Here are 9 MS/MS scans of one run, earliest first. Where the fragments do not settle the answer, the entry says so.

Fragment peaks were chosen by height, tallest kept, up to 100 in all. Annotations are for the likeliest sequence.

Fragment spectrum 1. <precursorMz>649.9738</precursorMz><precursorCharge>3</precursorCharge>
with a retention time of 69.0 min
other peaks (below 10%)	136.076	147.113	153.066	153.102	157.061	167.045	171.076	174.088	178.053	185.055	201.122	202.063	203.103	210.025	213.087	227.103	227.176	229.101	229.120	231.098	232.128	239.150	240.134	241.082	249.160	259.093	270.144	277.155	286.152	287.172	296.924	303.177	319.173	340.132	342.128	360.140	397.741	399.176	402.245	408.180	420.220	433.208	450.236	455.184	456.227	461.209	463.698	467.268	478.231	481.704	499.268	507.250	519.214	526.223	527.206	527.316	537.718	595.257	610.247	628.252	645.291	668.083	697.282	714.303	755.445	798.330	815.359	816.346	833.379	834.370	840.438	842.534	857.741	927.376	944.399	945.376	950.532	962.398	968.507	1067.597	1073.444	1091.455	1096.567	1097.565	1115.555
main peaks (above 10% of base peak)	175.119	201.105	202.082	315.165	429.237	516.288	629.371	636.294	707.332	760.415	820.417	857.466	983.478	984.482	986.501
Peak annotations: y7 (857.47) | y7 2+ (429.24) | y5 (629.37) | y4 (516.29) | y6 (760.42) | y8 (986.50) | int PM-CO (201.11) | y1 (175.12) | y2 (303.18) | b2-NH3 (240.13) | int TE (231.10) | y9 (1115.56) | int PM (229.10) | y3 (402.25) | int EE (259.09) | b10-H2O (1073.44) | int EE-H2O (241.08) | b10 (1091.46) | b2-H2O (239.15) | y2-NH3 (286.15) | b8-NH3 (816.35) | b9-H2O (944.40) | b8-H2O 2+ (408.18) | b7-H2O (714.30) | b6-NH3 (628.25) | b8 (833.38) | b9 (962.40) | y7-NH3 (840.44) | b9 2+ (481.70) | y8-H2O (968.51) | b10-NH3 2+ (537.72) | b6 (645.29) | int TEE (360.14) | b5-NH3 (527.21) | b5-H2O (526.22) | b8-H2O (815.36) | int TE-CO (203.10) | int TE-H2O (213.09) | int TEE-H2O (342.13) | y4-NH3 (499.27) | int EP (227.10) | b9-NH3 (945.38) | int PMLN (456.23)
Ranked matches:
#1 QKN[Deamidated]GDTSTEEPMLNVQR | 0.99
Precursor error: -0.4 ppm
Explained intensity: 49%
Cleavages seen: 10 of 16
Organism: Homo sapiens
Order not shown by the fragments: Q1-T6, S7-T8

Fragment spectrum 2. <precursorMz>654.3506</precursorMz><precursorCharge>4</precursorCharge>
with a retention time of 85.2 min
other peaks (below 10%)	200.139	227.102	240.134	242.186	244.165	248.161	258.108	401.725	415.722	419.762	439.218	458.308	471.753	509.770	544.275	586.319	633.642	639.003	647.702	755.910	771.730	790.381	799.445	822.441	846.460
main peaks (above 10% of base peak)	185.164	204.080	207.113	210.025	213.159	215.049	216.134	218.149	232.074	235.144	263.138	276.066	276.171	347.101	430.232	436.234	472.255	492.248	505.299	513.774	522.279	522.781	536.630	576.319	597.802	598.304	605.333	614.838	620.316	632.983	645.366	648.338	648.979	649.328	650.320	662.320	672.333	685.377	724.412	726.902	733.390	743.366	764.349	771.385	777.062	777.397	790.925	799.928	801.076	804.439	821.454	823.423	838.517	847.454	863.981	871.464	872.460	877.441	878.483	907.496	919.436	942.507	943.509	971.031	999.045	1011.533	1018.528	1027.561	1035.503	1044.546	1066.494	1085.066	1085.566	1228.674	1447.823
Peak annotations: a2 (185.16) | y21 2+ isotope (1085.57) | y8-NH3 (943.51) | b2 (213.16) | y21 2+ (1085.07) | y20 2+ (1027.56) | y8-NH3 2+ (472.26) | y12 2+ (724.41) | y22 3+ isotope (777.40) | y12 (1447.82) | y7 (847.45) | y14 2+ (821.45) | y4 (505.30) | y22 3+ (777.06) | y20 3+ (685.38) | y19 2+ (999.05) | int AC[Carbamidomethyl]D (347.10) | y2 (248.16) | y7-NH3 2+ (415.72)
Ranked matches:
#1 VIAC[Carbamidomethyl]DGGGGALGHPKVYINLDKETK selected as M+2 | 0.90
Explained intensity: 29%
Cleavages seen: 10 of 24
Organism: Homo sapiens
Order not shown by the fragments: V1-I2, G7-L11, G12-H13, P14-I18, N19-D21, K22-E23, T24-K25

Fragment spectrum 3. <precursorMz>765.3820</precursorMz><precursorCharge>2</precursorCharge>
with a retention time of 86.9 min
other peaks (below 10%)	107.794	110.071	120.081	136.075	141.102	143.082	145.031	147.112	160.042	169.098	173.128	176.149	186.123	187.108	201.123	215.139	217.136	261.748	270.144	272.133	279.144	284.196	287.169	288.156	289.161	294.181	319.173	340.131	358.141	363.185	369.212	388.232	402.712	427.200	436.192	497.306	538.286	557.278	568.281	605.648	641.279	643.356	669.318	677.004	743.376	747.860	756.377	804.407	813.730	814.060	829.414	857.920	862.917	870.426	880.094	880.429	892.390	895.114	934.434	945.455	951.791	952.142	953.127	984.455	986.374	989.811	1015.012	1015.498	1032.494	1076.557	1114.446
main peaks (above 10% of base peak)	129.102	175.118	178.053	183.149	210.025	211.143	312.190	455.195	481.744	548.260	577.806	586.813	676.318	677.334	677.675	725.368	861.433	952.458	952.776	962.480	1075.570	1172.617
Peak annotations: y10 2+ (586.81) | y8 (962.48) | y7 (861.43) | y10 (1172.62) | int LP-CO (183.15) | y5 (676.32) | y8 2+ (481.74) | b4 (455.20) | y9 (1075.57) | int TLP (312.19) | y10-H2O 2+ (577.81) | y1 (175.12) | y4 (548.26) | int LP (211.14) | p-H2O 2+ (756.38) | y6 (804.41) | y11 2+ (643.36) | a4 (427.20) | b3 (358.14) | int TLP-H2O (294.18) | y9 2+ (538.29) | y2 (289.16) | b3-H2O (340.13) | y8-NH3 (945.46) | b5 (568.28) | int GK (186.12) | int PLTG (369.21) | int PLTGK (497.31) | int TGK (287.17) | y6 2+ (402.71) | int TL (215.14) | y3 (388.23) | y2-NH3 (272.13)
Ranked matches:
#1 C[Pyro-carbamidomethyl]TLPLTGKQC[Carbamidomethyl]VNR | 0.75
#2 none of these | 0.25

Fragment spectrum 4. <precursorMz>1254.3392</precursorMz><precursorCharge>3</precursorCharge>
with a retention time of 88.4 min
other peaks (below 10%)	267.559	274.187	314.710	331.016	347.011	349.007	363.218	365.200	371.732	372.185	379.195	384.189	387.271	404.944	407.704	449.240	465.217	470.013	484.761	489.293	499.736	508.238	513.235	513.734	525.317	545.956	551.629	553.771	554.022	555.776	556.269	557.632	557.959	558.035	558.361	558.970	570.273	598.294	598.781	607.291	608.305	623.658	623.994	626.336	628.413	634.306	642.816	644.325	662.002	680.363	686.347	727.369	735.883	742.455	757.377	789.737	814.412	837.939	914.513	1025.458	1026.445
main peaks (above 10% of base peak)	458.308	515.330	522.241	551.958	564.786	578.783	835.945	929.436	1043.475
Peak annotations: y14 2+ (735.88) | y14-NH3 2+ (727.37) | y2 (274.19)
Ranked matches:
#1 LLSGVLFHSNPALQPPAEHKPGLGARAEDAAEGRVR | 0.25
#2 TYYVLC[Carbamidomethyl]GSVLSVWTKVEGVLASVSGTNVKM[Oxidation]QIVR selected as M+1 | 0.15
#3 none of these | 0.60

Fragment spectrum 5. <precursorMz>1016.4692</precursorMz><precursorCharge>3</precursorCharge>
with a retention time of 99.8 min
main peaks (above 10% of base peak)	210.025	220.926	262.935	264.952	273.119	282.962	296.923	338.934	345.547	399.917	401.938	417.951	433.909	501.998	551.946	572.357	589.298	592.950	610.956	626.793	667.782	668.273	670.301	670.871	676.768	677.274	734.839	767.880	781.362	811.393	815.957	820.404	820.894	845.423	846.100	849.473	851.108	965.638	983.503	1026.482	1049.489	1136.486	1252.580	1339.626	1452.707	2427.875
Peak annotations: y10 (1252.58) | y11 (1339.63) | y12 (1452.71) | b13-H2O 2+ (667.78) | y10 2+ (626.79) | y8 (1026.48) | b13-NH3 2+ (668.27) | y11 2+ (670.30) | b11 (1136.49) | b3 (273.12)
Ranked matches:
#1 SGQC[Carbamidomethyl]SGC[Carbamidomethyl]GKTIESIQLSPEEYEC[Carbamidomethyl]LKGK selected as M+2 | 0.50
#2 SGQC[Carbamidomethyl]SGC[Carbamidomethyl]GKTIESIQ[Deamidated]LSPEEYEC[Carbamidomethyl]LKGK selected as M+1 | 0.10
#3 none of these | 0.40

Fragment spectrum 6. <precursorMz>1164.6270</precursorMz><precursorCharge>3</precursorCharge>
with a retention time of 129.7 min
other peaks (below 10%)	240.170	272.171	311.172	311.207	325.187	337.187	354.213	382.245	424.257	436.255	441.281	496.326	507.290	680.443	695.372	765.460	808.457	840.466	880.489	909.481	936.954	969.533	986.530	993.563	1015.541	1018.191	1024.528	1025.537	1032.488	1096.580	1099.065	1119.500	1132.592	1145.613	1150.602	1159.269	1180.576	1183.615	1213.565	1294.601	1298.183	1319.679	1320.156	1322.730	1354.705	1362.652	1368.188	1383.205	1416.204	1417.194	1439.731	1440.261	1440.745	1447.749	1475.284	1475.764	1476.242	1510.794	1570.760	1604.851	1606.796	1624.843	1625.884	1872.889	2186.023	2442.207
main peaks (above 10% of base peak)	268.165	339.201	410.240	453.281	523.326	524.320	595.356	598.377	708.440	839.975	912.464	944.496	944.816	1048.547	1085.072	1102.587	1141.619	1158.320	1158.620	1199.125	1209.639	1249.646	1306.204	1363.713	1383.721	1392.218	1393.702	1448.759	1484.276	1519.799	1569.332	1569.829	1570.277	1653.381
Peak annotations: y25 2+ (1392.22) | y20 2+ (1141.62) | y28 2+ (1519.80) | y27 2+ (1484.28) | y26 2+ (1448.76) | y31 3+ (1102.59) | y5 (598.38) | y23 2+ (1306.20) | int PAV (268.17) | y22 2+ (1249.65) | b8 (708.44) | y29 2+ isotope (1569.83) | y24 2+ (1363.71) | y19 2+ (1085.07) | p-NH3 3+ (1158.62) | int PAVAA (410.24) | b5 (453.28) | b7 (595.36) | int PAVA (339.20) | int PAVAAL (523.33) | b6 (524.32) | y31 2+ (1653.38) | y21 2+ (1199.13) | y25-NH3 2+ (1383.72) | y29 2+ (1569.33) | y15 2+ (839.98) | b13 (1209.64) | b29 2+ (1475.76) | y30 2+ (1604.85) | y28-H2O 2+ (1510.79) | b5-NH3 (436.26) | y25-H2O 2+ (1383.21) | b14 (1322.73) | b10 (880.49) | b9 (765.46) | b11 (993.56) | b4-NH3 (337.19) | y27-H2O 2+ (1475.28) | b6-NH3 (507.29) | y26-NH3 2+ (1440.26) | y24-H2O 2+ (1354.71) | b4 (354.21) | y2 (272.17) | a8 (680.44) | a6 (496.33)
Ranked matches:
#1 GKPAVAALGDLTDLPTYEHIQTALSSKDGRLPR selected as M+1 | 0.99
Explained intensity: 71%
Cleavages seen: 17 of 32
Organism: Homo sapiens
Order not shown by the fragments: G1-K2, P15-E18, H19-D28, R30-L31, P32-R33

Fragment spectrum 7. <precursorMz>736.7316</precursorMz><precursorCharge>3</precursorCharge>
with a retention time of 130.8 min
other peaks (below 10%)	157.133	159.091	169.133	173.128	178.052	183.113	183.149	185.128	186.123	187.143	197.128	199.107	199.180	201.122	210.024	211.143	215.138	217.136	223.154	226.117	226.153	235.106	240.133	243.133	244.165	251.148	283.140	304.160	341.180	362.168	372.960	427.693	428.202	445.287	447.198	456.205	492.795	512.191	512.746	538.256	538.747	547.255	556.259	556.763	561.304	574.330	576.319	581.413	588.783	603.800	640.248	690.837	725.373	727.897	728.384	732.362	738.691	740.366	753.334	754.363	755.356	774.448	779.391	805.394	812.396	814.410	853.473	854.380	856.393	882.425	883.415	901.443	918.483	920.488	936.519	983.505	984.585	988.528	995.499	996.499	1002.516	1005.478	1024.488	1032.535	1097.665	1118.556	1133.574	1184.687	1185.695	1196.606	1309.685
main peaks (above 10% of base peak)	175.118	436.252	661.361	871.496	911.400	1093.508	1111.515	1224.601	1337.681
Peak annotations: y8 (871.50) | y8 2+ (436.25) | b11 (1224.60) | b10 (1111.52) | b10-H2O (1093.51) | y6 (661.36) | b12 (1337.68) | b8 (911.40) | y1 (175.12) | y9 (984.59) | y7 (774.45) | b10-H2O 2+ (547.26) | int LP-CO (183.15) | b9 (1024.49) | y9 2+ (492.80) | b8-H2O 2+ (447.20) | a11 (1196.61) | b10 2+ isotope (556.76) | int LS (201.12) | b4 (512.19) | b6 (753.33) | b10 2+ (556.26) | a12 (1309.69) | b7 (854.38) | int LP (211.14) | int LS-CO (173.13) | b5 (640.25) | b9 2+ (512.75) | y4 (445.29) | int LT (215.14) | y11 isotope (1185.70) | y11 (1184.69) | y10 (1097.67) | int LT-CO (187.14) | b11-H2O 2+ (603.80) | b7 2+ (427.69) | int LS-H2O (183.11) | y5 (574.33) | int LT-H2O (197.13) | b8 2+ (456.21)
Ranked matches:
#1 C[Pyro-carbamidomethyl]RPDQLTGLSLLPLSEKAAR | 0.70
#2 none of these | 0.30

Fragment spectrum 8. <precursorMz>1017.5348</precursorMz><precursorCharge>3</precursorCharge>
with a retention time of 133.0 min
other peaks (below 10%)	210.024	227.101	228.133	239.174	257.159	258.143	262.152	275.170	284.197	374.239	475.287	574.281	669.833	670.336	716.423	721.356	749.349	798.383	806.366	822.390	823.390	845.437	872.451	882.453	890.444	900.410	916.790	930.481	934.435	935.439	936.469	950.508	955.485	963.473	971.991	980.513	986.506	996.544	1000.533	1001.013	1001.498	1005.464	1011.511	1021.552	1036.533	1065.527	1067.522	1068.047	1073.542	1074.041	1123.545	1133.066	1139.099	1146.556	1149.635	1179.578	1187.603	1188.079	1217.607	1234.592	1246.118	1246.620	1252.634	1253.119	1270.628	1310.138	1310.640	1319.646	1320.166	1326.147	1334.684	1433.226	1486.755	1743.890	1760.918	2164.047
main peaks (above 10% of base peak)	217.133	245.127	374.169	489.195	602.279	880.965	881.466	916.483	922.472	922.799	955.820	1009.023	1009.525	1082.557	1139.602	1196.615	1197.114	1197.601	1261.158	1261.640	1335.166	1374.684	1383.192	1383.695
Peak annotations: y25 2+ isotope (1383.70) | y25 2+ (1383.19) | y19 2+ isotope (1009.53) | y20 2+ (1082.56) | y19 2+ (1009.02) | y22 2+ isotope (1197.11) | y16 2+ isotope (881.47) | int PFED (489.20) | y21 2+ isotope (1139.60) | y17 2+ (916.48) | y16 2+ (880.97) | y26 3+ isotope (955.82) | int PFE (374.17) | y25-NH3 2+ (1374.68) | int PFEDL (602.28) | y22 2+ (1196.62) | y21 2+ (1139.10) | b3 (284.20) | y23-NH3 2+ (1252.63) | y24 2+ (1334.68) | y4 (475.29) | y2-NH3 (258.14) | y16 (1760.92) | int PFEDLF (749.35) | y2 (275.17) | y20-NH3 2+ (1074.04) | y26 3+ (955.49) | b11 (1217.61) | y2-H2O (257.16) | y18 2+ (980.51) | y16-NH3 2+ (872.45) | y18-NH3 2+ (971.99) | y16-NH3 (1743.89) | y9 (1021.55) | y3 (374.24) | y24-NH3 2+ (1326.15) | y6 (716.42) | b12-H2O (1270.63) | y20-H2O 2+ (1073.54) | y22-H2O 2+ (1187.60)
Ranked matches:
#1 ALVPFEDLFGQAPGGERDKASFLQTVQK selected as M+2 | 0.99
Explained intensity: 58%
Cleavages seen: 15 of 27
Organism: Homo sapiens
Order not shown by the fragments: A1-L2, F5-E6, P13-K19, A20-F22, L23-Q24, Q27-K28

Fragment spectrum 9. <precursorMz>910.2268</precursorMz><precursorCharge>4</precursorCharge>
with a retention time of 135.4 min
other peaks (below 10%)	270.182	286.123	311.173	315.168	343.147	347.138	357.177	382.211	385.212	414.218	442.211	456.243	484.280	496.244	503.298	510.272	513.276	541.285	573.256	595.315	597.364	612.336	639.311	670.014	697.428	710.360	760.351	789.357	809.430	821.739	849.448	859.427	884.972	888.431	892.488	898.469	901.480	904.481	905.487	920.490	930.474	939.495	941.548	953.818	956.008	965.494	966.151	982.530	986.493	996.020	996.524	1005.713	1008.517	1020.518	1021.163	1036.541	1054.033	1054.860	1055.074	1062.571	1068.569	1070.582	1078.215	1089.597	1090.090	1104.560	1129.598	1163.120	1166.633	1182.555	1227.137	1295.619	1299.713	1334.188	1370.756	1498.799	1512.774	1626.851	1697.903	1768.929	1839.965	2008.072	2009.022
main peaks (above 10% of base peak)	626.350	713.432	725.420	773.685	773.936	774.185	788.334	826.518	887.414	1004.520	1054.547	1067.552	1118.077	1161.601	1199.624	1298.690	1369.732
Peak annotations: y19 2+ (1004.52) | y6 (713.43) | b7 (725.42) | y23 2+ (1161.60) | y10 (1199.62) | b6 (626.35) | y22 2+ (1118.08) | b11 (1067.55) | y7 (826.52) | y12 (1369.73) | y11 (1298.69) | y19 3+ (670.01) | b3 (357.18) | int PMGGV (442.21) | y9 (1070.58) | y13 (1498.80) | y17 2+ (920.49) | b12 (1166.63) | y19 (2008.07) | int DVGL (385.21) | y8 (941.55) | y19-NH3 2+ isotope (996.52) | int PAAA (311.17) | int PMGG (343.15) | int VGL (270.18) | b5 (513.28) | y16 2+ (884.97) | y15 (1697.90) | a7 (697.43) | y19-NH3 2+ (996.02) | y16 (1768.93) | b4 (456.24) | y14 (1626.85) | b22 (2009.02) | int PAAAAQ (510.27) | y18 2+ (956.01) | int PAAAA (382.21) | int SGAV (315.17) | y15 2+ (849.45) | y17 (1839.97) | y4 (503.30) | int PMG (286.12) | b5-NH3 (496.24)
Ranked matches:
#1 IQDVGLVPMGGVM[Oxidation]SGAVPAAAAQEAVEEDIPIAKER selected as M+3 | 0.70
#2 IQDVGLVPM[Oxidation]GGVMSGAVPAAAAQEAVEEDIPIAKER selected as M+3 | 0.20
Organism: Homo sapiens

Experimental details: Species in the dataset: Homo sapiens and Mus musculus. Proteins were proteolysed with trypsin. Instrument for these spectra: Q Exactive.